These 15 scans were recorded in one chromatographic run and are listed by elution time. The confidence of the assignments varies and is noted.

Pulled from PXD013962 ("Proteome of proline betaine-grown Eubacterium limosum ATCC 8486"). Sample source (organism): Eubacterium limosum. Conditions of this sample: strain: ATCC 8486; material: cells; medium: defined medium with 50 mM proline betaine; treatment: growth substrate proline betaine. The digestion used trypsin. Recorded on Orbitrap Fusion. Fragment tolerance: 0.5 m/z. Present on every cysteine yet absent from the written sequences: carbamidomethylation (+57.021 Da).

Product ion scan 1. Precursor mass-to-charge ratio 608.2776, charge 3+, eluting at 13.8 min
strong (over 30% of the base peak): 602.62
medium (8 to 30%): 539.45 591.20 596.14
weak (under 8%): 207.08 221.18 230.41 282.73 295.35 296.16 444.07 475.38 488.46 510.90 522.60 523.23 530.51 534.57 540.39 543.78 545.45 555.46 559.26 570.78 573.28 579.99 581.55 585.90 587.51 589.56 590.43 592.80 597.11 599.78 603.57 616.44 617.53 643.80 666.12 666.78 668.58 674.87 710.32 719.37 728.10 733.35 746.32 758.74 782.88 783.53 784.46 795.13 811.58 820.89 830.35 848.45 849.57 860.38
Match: EETKEETKEEN[Deamidated]GEAAK (prob. 98%)
Modified residues: deamidation on N11; Cleavages seen: 6 of 15; Source protein: Uncharacterized protein (B2M23_20060, A0AAC9QXQ8)
Marked peaks: 602.62 prec-H2O 3+ | 539.45 y10 2+ | 590.43 y6 | 848.45 y8 | 475.38 y5 | 782.88 y14 2+ | 668.58 y12 2+ | 849.57 y8 isotope

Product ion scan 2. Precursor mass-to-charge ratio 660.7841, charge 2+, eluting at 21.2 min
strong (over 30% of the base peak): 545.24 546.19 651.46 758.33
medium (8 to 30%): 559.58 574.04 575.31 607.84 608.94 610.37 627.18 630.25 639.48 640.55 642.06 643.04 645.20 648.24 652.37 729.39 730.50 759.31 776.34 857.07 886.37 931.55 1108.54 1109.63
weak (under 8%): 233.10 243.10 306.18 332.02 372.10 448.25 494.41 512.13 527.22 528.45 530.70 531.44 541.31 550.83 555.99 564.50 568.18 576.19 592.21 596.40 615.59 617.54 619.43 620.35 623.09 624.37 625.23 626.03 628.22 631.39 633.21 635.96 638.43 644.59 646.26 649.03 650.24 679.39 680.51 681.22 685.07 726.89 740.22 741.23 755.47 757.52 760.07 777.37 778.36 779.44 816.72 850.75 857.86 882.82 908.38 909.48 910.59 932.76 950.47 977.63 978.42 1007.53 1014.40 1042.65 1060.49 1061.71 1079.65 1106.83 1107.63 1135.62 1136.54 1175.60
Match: EMEN[Deamidated]SALPDDAK (prob. 98%)
Modified residues: deamidation on N4; Cleavages seen: 5 of 11
Marked peaks: 545.24 y5 | 651.46 prec-H2O 2+ | 758.33 b7-H2O | 546.19 y5 isotope | 729.39 y7 | 931.55 y9 | 575.31 b5-NH3 | 776.34 b7 | 645.20 b6-H2O | 574.04 b5-H2O | 730.50 y7 isotope | 576.19 b5-NH3 isotope | 1060.49 y10 | 777.37 b7 isotope | 448.25 y4 | 243.10 b2-H2O | 527.22 y5-H2O | 592.21 b5 | 233.10 a2 | 372.10 b3-H2O

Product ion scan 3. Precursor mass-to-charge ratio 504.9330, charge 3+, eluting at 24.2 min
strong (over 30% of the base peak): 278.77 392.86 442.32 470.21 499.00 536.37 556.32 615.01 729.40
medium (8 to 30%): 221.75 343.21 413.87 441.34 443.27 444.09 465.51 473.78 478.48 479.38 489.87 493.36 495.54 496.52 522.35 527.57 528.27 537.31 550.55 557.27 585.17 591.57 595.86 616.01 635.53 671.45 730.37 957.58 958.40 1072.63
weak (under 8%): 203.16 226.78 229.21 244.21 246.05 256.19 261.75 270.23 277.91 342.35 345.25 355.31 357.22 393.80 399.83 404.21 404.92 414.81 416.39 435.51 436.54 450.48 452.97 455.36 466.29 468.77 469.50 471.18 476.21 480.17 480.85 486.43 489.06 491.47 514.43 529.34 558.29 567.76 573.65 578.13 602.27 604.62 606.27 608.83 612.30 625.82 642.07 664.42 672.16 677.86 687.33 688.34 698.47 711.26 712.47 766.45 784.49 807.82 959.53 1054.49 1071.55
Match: KLDIN[Deamidated]GSPMNPVAR (prob. 98%)
Modified residues: deamidation on N5; Cleavages seen: 8 of 13
Marked peaks: 442.32 y4 | 536.37 b10 2+ | 392.86 y7 2+ | 556.32 y5 | 729.40 b7 | 499.00 prec-H2O 3+ | 470.21 b4 | 278.77 y5 2+ | 221.75 y4 2+ | 443.27 y4 isotope | 413.87 b8 2+ | 522.35 y10 2+ | 479.38 b9 2+ | 957.58 b9 | 557.27 y5 isotope | 585.17 b11 2+ or b5 | 730.37 b7 isotope | 958.40 b9 isotope | 246.05 y2 | 784.49 y7 | 471.18 b4 isotope | 1071.55 b10 | 345.25 y3 | 687.33 y6 | 357.22 b3

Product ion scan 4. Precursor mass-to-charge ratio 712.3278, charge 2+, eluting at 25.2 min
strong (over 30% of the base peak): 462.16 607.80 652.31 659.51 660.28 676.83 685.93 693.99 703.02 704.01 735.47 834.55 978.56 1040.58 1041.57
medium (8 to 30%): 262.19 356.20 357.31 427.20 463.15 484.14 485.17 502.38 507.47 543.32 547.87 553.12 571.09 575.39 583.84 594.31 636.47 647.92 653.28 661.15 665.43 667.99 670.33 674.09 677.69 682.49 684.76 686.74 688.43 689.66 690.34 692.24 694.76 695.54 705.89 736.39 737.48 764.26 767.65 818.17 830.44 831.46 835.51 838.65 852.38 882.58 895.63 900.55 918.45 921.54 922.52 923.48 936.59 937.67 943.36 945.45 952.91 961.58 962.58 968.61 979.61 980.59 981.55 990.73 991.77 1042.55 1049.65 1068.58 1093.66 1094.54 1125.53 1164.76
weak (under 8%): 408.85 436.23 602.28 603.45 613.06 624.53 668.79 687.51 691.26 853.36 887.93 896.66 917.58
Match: EEDAGSVCISLDK selected as M+1 (prob. 99%)
Modified residues: only the fixed ones; Cleavages seen: 9 of 12
Marked peaks: 735.47 y6 | 703.02 prec-H2O 2+ | 462.16 y4 | 834.55 y7 | 978.56 y9 | 979.61 y9 isotope | 961.58 y9-NH3 or b9 | 736.39 y6 isotope | 575.39 y5 | 1164.76 y11 | 427.20 b4-H2O | 921.54 y8 | 670.33 b7-H2O | 835.51 y7 isotope | 688.43 b7 | 356.20 b3-H2O | 502.38 b5 | 1049.65 y10 | 463.15 y4 isotope | 262.19 y2 | 408.85 y7-H2O 2+

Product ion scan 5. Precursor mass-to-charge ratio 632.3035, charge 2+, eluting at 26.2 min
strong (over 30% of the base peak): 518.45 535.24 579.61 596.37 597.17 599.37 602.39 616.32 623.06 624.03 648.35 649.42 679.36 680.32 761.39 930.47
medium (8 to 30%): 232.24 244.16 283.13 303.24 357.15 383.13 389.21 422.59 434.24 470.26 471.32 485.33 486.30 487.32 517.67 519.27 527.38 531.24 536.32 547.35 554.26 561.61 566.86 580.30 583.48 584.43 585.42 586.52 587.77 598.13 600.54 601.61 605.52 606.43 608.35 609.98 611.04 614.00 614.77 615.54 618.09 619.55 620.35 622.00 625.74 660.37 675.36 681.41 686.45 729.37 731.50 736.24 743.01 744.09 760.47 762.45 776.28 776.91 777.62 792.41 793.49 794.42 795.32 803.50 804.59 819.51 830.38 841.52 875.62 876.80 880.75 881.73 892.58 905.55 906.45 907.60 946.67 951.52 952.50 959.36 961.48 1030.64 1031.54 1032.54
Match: SN[Deamidated]DANIITMGAR (prob. 98%)
Modified residues: deamidation on N2; Cleavages seen: 6 of 11; Source protein: Ribose-5-phosphate isomerase (B2M23_01950, A0AAC9QRL3)
Marked peaks: 623.06 prec-H2O 2+ | 648.35 y6 | 535.24 y5 | 761.39 y7 | 649.42 y6 isotope | 616.32 b6 | 303.24 y3 | 762.45 y7 isotope | 536.32 y5 isotope | 729.37 b7 | 961.48 b9 | 389.21 b4 | 434.24 y4 | 830.38 b8

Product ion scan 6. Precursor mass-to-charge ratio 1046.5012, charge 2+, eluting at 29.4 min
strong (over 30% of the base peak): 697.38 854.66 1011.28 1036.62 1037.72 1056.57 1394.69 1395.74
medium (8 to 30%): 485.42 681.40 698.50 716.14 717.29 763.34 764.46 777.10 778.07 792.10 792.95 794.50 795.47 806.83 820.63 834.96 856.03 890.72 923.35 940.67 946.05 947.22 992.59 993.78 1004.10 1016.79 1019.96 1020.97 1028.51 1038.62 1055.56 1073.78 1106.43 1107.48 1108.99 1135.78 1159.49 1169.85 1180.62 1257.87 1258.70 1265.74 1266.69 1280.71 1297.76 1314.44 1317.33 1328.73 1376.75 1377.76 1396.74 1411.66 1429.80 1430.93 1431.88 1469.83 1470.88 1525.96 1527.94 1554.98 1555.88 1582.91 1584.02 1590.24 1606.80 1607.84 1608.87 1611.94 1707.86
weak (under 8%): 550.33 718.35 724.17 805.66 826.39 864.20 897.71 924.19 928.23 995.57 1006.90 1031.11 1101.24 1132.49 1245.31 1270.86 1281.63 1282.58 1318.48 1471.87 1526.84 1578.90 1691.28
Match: LASGRPDENDLEIMGNFGR selected as M+1 (prob. 99%)
Modified residues: none; Cleavages seen: 7 of 18; Source protein: EFR1 family ferrodoxin (B2M23_19740, A0AAC9W5A0)
Marked peaks: 1394.69 y12 | 1036.62 y9 | 697.38 b7 | 1395.74 y12 isotope | 1606.80 y14 | 698.50 b7 isotope | 1055.56 b10 | 1607.84 y14 isotope | 794.50 y7 | 1297.76 b12 | 795.47 y7 isotope | 681.40 y6 | 1265.74 y11 | 1280.71 b12-NH3 | 485.42 b5 | 1266.69 y11 isotope | 550.33 y5 | 1281.63 b12-NH3 isotope | 826.39 b8

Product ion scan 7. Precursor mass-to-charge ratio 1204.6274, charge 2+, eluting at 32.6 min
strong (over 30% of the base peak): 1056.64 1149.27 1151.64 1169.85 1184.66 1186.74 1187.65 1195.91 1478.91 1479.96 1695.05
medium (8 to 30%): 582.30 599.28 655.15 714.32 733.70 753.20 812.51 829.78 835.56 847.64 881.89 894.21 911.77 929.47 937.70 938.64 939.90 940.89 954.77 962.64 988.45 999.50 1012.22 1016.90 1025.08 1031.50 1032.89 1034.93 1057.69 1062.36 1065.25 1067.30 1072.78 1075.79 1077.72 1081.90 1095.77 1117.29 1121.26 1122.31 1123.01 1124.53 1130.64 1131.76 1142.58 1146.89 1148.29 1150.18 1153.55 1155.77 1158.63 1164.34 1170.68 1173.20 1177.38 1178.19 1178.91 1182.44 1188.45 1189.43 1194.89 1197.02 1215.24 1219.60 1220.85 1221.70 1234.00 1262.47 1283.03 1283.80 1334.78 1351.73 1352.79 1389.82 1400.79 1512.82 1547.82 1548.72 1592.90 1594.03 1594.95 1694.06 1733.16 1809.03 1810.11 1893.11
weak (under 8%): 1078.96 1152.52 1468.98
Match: CPQNVDTNPVIIGHEFAGVIVK selected as M+1 (prob. 99%)
Modified residues: only the fixed ones; Cleavages seen: 10 of 21
Marked peaks: 1169.85 y11 | 1056.64 y10 | 1478.91 y14 | 1479.96 y14 isotope | 1695.05 y16 isotope | 1057.69 y10 isotope | 1075.79 y20 2+ | 1694.06 y16 | 1810.11 y17 isotope | 1170.68 y11 isotope | 1809.03 y17 | 929.47 b8 | 582.30 b5-NH3 | 847.64 y16 2+ | 1592.90 y15 | 1351.73 b12 | 714.32 b6 | 999.50 y9 | 954.77 y18 2+ | 1893.11 b17 | 1352.79 b12 isotope | 1594.03 y15 isotope | 599.28 b5

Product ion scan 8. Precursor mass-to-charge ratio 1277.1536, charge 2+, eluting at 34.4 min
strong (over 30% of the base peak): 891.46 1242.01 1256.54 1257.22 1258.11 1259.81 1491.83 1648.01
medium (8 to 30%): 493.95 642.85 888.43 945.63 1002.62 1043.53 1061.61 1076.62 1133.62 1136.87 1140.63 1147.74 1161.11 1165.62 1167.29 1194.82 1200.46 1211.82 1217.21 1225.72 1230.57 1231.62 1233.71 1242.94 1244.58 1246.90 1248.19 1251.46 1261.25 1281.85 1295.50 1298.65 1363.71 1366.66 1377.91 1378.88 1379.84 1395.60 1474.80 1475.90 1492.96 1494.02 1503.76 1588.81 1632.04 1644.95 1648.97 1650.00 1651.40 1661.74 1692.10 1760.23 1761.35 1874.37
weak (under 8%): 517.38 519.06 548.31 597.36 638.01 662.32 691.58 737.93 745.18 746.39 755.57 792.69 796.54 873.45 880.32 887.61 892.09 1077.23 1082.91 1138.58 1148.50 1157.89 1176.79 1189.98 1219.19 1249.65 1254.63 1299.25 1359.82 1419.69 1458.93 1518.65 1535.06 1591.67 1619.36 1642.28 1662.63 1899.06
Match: ACGLGGYLLGVNPFNQPGVEAYKK selected as M+1 (prob. 90%)
Modified residues: only the fixed ones; Cleavages seen: 7 of 23
Marked peaks: 1491.83 y13 | 891.46 y8 | 1648.01 y15 | 1492.96 y13 isotope | 1648.97 y15 isotope | 1043.53 b11-H2O | 1377.91 y12 | 1133.62 y10 | 1644.95 b16-NH3 | 1474.80 y13-NH3 | 1661.74 b16 | 1475.90 y13-NH3 isotope | 1061.61 b11 | 1002.62 y9-NH3 | 1147.74 a12 | 1874.37 y17 | 792.69 b8 | 1662.63 b16 isotope | 1359.82 y12-H2O | 1419.69 b14 | 873.45 y8-H2O | 887.61 b9-H2O | 1254.63 b13-H2O

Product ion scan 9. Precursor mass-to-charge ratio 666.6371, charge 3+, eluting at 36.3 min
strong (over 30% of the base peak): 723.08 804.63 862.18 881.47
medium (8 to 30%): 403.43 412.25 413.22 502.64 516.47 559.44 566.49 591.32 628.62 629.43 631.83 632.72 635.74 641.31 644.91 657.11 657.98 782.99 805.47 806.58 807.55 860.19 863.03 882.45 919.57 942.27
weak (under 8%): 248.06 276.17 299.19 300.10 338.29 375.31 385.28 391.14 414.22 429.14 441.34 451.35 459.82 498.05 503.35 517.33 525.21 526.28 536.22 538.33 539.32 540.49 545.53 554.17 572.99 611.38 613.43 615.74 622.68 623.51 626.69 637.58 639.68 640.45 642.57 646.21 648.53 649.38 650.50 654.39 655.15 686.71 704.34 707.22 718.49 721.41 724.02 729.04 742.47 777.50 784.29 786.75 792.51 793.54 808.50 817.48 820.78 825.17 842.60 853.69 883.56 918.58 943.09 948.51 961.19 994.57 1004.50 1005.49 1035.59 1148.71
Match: N[Deamidated]CDYISLHIPFMEETK (prob. 98%)
Modified residues: deamidation on N1; Cleavages seen: 8 of 15
Marked peaks: 862.18 y14 2+ | 804.63 y13 2+ | 881.47 y7 | 723.08 y12 2+ | 882.45 y7 isotope | 566.49 y9 2+ | 502.64 b8 2+ | 628.62 y15 3+ | 942.27 y15 2+ | 559.44 b9 2+ | 554.17 b4 | 784.29 y6 | 994.57 y8 | 1004.50 b8 | 276.17 b2 | 391.14 b3 | 1005.49 b8 isotope

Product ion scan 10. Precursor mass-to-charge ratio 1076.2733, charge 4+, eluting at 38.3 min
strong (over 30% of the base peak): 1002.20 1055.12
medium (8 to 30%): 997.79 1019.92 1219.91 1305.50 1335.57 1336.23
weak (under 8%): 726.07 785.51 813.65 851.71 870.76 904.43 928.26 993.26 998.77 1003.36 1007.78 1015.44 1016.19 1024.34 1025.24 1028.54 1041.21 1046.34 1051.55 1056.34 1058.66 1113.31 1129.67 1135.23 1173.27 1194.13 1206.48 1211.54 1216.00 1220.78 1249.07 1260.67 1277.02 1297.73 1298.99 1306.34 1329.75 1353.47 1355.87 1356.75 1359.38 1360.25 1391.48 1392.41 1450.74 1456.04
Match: LLAPYQVNTEMMEATGNPDVIFLHCLPSFHDLNTDVAK selected as M+1 (prob. 85%); alternatively something else (prob. 15%)
Modified residues: only the fixed ones; Cleavages seen: 5 of 37; Source protein: Ornithine carbamoyltransferase (B2M23_00890, A0AAC9QR83)
Marked peaks: 1219.91 y21 2+ | 1335.57 y35 3+ | 1305.50 y23 2+ | 1355.87 y24 2+ | 1277.02 y22 2+ | 813.65 y21 3+

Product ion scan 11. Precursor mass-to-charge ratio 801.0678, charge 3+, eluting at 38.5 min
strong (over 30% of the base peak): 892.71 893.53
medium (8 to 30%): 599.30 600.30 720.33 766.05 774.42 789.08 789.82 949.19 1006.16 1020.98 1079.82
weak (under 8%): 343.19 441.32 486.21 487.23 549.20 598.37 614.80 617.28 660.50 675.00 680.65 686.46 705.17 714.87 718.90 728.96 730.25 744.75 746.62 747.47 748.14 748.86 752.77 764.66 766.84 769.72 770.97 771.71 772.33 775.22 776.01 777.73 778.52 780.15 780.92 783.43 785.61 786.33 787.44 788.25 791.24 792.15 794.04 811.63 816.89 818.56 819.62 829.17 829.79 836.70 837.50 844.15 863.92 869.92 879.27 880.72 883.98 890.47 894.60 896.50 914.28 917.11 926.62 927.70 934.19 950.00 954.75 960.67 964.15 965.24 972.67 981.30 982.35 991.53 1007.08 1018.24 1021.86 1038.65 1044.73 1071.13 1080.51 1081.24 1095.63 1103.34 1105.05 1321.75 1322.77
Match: ELFNLPIDVMTMGNHVWQQK selected as M+1 (prob. 90%)
Modified residues: none; Cleavages seen: 6 of 19
Marked peaks: 892.71 y15 2+ | 599.30 b5-H2O | 1079.82 y18 2+ | 949.19 y16 2+ | 1006.16 y17 2+ | 600.30 b5-H2O isotope | 720.33 y18 3+ | 486.21 b4-H2O | 787.44 y13 2+ | 844.15 y14 2+ | 617.28 b5 | 487.23 b4-H2O isotope

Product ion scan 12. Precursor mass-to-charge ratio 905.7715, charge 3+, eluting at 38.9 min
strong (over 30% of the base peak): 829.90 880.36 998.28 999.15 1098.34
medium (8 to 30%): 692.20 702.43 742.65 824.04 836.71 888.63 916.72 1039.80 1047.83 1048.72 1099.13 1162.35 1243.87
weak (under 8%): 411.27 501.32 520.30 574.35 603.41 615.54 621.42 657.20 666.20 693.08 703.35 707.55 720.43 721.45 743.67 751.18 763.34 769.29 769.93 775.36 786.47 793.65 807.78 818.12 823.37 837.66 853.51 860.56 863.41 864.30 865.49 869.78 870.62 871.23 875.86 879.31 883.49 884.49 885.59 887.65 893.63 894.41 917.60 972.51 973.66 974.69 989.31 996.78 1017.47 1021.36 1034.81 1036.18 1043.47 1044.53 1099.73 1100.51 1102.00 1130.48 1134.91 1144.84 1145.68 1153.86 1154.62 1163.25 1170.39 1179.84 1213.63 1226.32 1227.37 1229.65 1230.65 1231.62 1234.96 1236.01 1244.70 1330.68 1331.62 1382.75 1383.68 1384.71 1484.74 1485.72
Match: DIYQTVYCGNSTMAHLFLELNPK selected as M+1 (prob. 99%)
Modified residues: only the fixed ones; Cleavages seen: 9 of 22
Marked peaks: 998.28 y17 2+ | 1098.34 y19 2+ | 1047.83 y18 2+ | 836.71 y15 2+ | 1162.35 y20 2+ | 916.72 y16 2+ | 1243.87 y21 2+ | 720.43 b6 | 883.49 b7 | 1043.47 b8 | 621.42 b5 | 973.66 y8 | 884.49 b7 isotope | 721.45 b6 isotope | 974.69 y8 isotope | 1044.53 b8 isotope | 860.56 y7 | 520.30 b4

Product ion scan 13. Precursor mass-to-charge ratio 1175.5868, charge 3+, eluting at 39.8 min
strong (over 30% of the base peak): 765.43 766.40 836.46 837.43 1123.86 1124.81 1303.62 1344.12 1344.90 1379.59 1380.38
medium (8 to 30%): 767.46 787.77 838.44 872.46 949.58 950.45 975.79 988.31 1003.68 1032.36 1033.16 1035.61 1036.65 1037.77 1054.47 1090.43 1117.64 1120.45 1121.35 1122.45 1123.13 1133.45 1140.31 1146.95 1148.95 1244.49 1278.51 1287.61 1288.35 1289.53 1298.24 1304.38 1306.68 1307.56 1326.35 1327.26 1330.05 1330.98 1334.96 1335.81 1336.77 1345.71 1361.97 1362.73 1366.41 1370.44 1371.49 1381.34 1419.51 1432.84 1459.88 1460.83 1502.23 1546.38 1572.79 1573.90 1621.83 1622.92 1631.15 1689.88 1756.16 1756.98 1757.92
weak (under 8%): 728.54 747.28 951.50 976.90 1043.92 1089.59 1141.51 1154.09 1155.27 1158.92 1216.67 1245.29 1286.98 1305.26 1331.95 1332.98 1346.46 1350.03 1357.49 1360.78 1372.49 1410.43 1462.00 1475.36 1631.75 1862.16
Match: KAM[Oxidation]EILGEYPDVVIGCAGGGSNLGGLIAPFMQDK selected as M+1 (prob. 60%); alternatively KAMEILGEYP[Oxidation]DVVIGCAGGGSNLGGLIAPFMQDK selected as M+1 (prob. 5%); alternatively something else (prob. 35%)
Marked peaks (top candidate): 1380.38 b28 2+ | 836.46 y7 | 765.43 y6 | 837.43 y7 isotope | 1288.35 b26 2+ | 1502.23 b30 2+ | 1335.81 b27-H2O 2+ | 1362.73 b12 | 949.58 y8 | 975.79 y20 2+ | 1032.36 y21 2+ | 747.28 y6-H2O

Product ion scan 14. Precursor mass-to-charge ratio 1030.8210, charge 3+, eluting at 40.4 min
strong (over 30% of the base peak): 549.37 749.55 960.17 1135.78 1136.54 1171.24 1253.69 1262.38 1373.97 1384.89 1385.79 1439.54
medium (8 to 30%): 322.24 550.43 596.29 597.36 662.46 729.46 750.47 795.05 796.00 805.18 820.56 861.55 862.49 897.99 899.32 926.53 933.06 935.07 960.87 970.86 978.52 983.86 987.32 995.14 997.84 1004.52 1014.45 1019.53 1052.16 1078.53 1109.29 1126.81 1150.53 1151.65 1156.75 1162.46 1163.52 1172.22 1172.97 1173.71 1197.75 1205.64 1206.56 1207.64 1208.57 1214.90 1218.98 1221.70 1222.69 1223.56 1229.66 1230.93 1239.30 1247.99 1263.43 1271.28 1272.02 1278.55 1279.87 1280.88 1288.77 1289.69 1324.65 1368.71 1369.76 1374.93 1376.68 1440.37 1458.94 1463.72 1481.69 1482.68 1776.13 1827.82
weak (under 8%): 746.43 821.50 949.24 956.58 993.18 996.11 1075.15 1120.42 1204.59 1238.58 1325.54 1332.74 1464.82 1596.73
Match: INATNPCSEYAFLNDTACNLASINIFR selected as M+1 (prob. 98%)
Modified residues: only the fixed ones; Cleavages seen: 13 of 26
Marked peaks: 1384.89 b25 2+ | 1262.38 b23-H2O 2+ | 549.37 y4 | 1135.78 b20 2+ | 1171.24 b21 2+ | 749.55 y6 | 1288.77 y22 2+ | 820.56 y7 | 1205.64 b22-H2O 2+ | 861.55 y15 2+ | 1463.72 b13-H2O | 550.43 y4 isotope | 1481.69 b13 | 750.47 y6 isotope | 1207.64 y10 | 1221.70 b11 | 1214.90 b22 2+ | 935.07 y16 2+ | 1052.16 y18 2+ | 933.06 b17-H2O 2+ | 1368.71 b12 | 1482.68 b13 isotope | 1271.28 b23 2+ | 970.86 y17 2+ | 1369.76 b12 isotope | 322.24 y2 | 987.32 b9 | 1278.55 y11 | 1222.69 b11 isotope | 1150.53 b10 | 1126.81 b20-H2O 2+ | 1151.65 b10 isotope | 805.18 y14 2+ | 662.46 y5 | 821.50 y7 isotope | 1204.59 b11-NH3 | 1464.82 b13-H2O isotope

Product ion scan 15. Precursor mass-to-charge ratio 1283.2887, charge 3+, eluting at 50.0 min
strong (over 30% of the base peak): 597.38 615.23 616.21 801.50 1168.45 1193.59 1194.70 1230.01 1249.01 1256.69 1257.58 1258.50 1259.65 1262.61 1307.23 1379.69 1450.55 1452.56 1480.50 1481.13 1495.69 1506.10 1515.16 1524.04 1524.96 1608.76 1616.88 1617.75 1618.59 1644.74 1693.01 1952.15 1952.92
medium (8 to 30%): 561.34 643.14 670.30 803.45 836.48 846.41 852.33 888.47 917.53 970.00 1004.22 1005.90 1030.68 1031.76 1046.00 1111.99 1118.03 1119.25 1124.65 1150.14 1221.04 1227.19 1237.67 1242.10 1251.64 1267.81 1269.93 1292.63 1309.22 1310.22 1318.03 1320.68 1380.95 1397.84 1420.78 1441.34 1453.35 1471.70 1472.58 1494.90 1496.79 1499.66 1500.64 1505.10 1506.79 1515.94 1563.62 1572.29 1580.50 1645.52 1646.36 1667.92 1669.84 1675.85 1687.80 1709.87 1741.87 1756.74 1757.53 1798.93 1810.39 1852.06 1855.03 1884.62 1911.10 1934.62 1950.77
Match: ITTELGWSPSYTFEQGIVETIDWYLNNQDWLK selected as M+1 (prob. 55%); alternatively ITTELGWSPSYTFEQGIVETIDWYLN[Deamidated]NQDWLK (prob. 10%); alternatively ITTELGWSPSYTFEQ[Deamidated]GIVETIDWYLNNQDWLK (prob. 10%); alternatively something else (prob. 25%)
Marked peaks (top candidate): 1524.04 y25 2+ | 1616.88 y26 2+ | 1480.50 y24 2+ | 615.23 b6 | 1379.69 y10 | 801.50 b7 | 597.38 y9 2+ or b6-H2O | 1193.59 y9 | 561.34 y4 | 917.53 y7 | 1030.68 y8 | 803.45 y6 | 1118.03 y18 2+ | 1494.90 y11 | 1911.10 b17 | 1031.76 y8 isotope | 888.47 b8 | 1005.90 b18 2+